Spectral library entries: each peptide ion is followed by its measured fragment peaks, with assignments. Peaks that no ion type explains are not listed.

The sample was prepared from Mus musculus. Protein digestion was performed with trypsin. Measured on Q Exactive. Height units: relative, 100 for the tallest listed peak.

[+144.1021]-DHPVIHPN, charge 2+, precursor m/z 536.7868
  110.071,56 [immonium H]
  133.061,8 [y1]
  145.109,26 [whole tag]
  213.087,18 [y2-17]
  230.113,100 [y2]
  260.136,16 [b1]
  310.213,4 [int PVI]
  334.187,5 [int HPV]
  349.162,7 [y3-18]
  367.172,5 [y3]
  369.200,7 [a2]
  397.195,41 [b2]
  447.272,11 [int HPVI]
  494.248,13 [b3]
  565.324,16 [a4]
  575.307,5 [b4-18]
  593.316,43 [b4]
  676.377,6 [y6]
  678.405,13 [a5]
  706.401,37 [b5]
  815.465,5 [a6]
  843.457,3 [b6]
Probability: 0.99

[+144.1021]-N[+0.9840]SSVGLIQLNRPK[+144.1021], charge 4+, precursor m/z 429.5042
  101.071,11 [immonium Q]
  145.108,58 [whole tag]
  260.136,10 [b1]
  291.215,100 [y1]
  329.710,8 [y4^2]
  347.169,7 [b2]
  384.236,8 [int LNR]
  386.252,26 [y5^2]
  388.268,37 [y2]
  406.205,7 [a3]
  416.190,23 [b3-18]
  434.201,30 [b3]
  441.768,31 [y6-17^2]
  450.281,48 [y6^2]
  505.275,9 [a4]
  506.823,26 [y7^2]
  533.269,9 [b4]
  572.281,7 [b5-18]
  590.291,46 [b5]
  658.414,9 [y4]
  675.381,8 [a6]
  703.375,11 [b6]
  771.497,13 [y5]
  899.557,9 [y6]
Probability: 0.99

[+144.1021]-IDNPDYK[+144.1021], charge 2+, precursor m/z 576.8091
  136.076,4 [immonium Y]
  145.109,53 [whole tag]
  185.092,2 [int PD-28]
  212.103,3 [int NP]
  213.087,6 [int PD]
  230.077,3 [int DN]
  230.198,7 [a1]
  258.193,8 [b1]
  291.215,55 [y1]
  327.130,2 [int DNP]
  373.220,19 [b2]
  376.150,1 [int PDY]
  436.267,2 [y2-18]
  454.278,100 [y2]
  459.268,6 [a3]
  470.237,5 [b3-17]
  487.263,15 [b3]
  551.297,1 [y3-18]
  552.278,3 [y3-17]
  568.301,1 [prec-17^2]
  569.305,8 [y3]
  584.316,3 [b4]
  666.358,35 [y4]
  699.344,11 [b5]
  763.380,3 [y5-17]
  780.401,11 [y5]
  895.428,9 [y6]
Probability: 0.99

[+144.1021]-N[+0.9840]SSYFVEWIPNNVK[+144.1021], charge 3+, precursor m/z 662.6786
  102.055,5 [immonium E]
  120.081,16 [immonium F]
  136.076,2 [immonium Y]
  145.108,6 [whole tag]
  159.092,92 [immonium W]
  184.108,2 [int PN-28]
  212.103,14 [int PN]
  229.118,3 [int VE]
  260.139,9 [b1]
  288.134,7 [int EW-28]
  291.215,42 [y1]
  298.119,4 [int EW-18]
  316.130,3 [int EW]
  326.146,20 [int PNN]
  347.168,4 [b2]
  349.701,5 [y5-17^2]
  358.215,18 [y5^2]
  390.283,18 [y2]
  416.189,5 [b3-18]
  417.175,5 [b3-17]
  425.214,5 [int PNNV]
  434.201,8 [b3]
  487.300,5 [y3-17]
  504.326,21 [y3]
  569.270,14 [a4]
  579.253,14 [b4-18]
  597.264,34 [b4]
  601.343,7 [y4-17]
  618.370,20 [y4]
  698.395,13 [y5-17]
  715.422,100 [y5]
  716.339,18 [a5]
  726.322,4 [b5-18]
  744.333,69 [b5]
  815.406,6 [a6]
  828.507,5 [y6]
  843.401,39 [b6]
  944.449,8 [a7]
  954.434,2 [b7-18]
  972.444,72 [b7]
  1130.527,4 [a8]
  1158.523,6 [b8]
Probability: 0.99